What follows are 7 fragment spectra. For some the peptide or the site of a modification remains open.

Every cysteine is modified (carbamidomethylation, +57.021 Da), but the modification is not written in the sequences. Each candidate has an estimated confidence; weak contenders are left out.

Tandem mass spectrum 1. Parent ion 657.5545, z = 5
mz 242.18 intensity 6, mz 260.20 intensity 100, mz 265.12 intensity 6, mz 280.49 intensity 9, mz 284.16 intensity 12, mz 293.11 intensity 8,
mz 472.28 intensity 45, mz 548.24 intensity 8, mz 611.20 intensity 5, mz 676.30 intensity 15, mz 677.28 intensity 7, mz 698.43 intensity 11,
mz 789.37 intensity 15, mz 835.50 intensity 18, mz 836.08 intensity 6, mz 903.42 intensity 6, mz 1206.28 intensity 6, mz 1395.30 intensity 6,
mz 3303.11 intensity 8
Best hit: none found
Observed mass: 3282.736 Da

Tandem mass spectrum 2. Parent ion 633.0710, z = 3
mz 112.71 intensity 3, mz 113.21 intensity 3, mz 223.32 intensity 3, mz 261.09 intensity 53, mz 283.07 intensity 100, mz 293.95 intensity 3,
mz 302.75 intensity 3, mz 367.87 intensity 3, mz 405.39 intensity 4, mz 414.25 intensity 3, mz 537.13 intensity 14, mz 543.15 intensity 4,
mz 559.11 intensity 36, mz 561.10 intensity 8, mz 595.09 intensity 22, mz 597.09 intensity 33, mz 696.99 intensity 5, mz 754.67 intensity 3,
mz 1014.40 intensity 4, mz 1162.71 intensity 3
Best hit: none found
Observed mass: 1896.191 Da

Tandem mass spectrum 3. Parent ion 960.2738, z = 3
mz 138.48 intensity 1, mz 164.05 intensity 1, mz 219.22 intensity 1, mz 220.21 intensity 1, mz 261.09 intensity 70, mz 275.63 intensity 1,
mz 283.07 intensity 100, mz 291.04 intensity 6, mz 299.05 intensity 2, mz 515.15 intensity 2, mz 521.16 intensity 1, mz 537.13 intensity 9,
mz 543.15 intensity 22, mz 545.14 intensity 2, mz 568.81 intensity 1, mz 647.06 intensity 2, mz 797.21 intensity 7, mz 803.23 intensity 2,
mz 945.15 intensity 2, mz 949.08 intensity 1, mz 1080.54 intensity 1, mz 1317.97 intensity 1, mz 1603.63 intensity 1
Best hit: no peptide assigned
Observed mass: 2877.800 Da

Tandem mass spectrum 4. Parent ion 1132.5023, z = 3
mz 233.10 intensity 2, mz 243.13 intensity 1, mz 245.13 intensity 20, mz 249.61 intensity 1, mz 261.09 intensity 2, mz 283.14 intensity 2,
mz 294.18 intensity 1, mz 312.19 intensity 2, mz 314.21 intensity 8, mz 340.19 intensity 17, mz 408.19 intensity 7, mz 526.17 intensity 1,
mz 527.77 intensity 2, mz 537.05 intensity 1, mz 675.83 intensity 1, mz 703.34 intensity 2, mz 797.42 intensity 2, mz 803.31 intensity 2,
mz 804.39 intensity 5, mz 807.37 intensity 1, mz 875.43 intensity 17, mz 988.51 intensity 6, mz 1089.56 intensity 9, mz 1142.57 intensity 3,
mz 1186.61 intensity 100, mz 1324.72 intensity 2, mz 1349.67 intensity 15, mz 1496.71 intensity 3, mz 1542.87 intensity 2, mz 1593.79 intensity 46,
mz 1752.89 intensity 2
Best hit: unidentified
Observed mass: 3394.485 Da

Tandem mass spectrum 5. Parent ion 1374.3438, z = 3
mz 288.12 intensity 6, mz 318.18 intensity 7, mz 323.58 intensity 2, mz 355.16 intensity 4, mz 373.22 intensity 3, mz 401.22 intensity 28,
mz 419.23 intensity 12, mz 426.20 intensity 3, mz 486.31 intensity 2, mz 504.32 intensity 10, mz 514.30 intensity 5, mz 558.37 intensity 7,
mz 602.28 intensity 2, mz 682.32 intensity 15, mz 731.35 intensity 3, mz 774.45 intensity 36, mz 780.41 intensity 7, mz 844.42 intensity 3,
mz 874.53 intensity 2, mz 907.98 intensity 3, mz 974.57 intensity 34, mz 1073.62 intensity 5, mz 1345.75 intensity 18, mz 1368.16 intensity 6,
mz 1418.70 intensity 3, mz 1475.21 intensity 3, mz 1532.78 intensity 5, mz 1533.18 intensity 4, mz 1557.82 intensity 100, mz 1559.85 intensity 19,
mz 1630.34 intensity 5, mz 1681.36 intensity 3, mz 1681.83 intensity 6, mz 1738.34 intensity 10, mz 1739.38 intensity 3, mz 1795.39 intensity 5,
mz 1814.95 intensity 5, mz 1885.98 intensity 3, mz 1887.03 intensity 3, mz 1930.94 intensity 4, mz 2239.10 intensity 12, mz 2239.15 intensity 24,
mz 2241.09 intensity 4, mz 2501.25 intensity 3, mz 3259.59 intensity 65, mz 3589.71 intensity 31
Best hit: no confident match
Observed mass: 4120.010 Da

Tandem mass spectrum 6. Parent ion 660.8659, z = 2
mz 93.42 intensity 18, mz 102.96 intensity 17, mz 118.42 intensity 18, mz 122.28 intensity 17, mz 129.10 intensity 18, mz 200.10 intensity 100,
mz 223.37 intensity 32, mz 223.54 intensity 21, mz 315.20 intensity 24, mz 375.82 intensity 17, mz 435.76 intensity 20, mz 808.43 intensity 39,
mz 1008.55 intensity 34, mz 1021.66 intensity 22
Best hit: AQISISYSAKPR [90%]
Mods: none
Explained intensity: 43%
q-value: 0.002
Organism: Nitrososphaera viennensis
Observed mass: 1319.717 Da
Marked peaks:
mz,ion
808.43,y_7
1008.55,y_9 +SI
200.10,b_2 +AQ

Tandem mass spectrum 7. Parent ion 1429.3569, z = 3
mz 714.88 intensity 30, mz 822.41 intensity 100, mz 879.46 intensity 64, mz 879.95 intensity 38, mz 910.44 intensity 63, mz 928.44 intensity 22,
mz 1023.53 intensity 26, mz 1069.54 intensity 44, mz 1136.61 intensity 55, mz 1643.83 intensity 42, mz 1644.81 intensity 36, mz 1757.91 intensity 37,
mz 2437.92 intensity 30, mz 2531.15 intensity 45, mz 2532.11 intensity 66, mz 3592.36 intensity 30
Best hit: RYAYGIADIIGPHTDIPAPDVYTGGNEMAWIMDTYSALK [60%]
Observed mass: 4285.049 Da
Marked peaks:
mz,ion
928.44,y_8
910.44,b_8
1023.53,b_9 +I
1136.61,b_10 +I
1643.83,b_15
822.41,b_15++

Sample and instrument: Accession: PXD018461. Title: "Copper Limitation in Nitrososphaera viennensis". Organism: Nitrososphaera viennensis EN76. Enzymatic digestion was performed using trypsin. Instrument of acquisition: Q Exactive Plus. Fragment peaks have been charge-reduced to 1+ wherever their charge could be determined.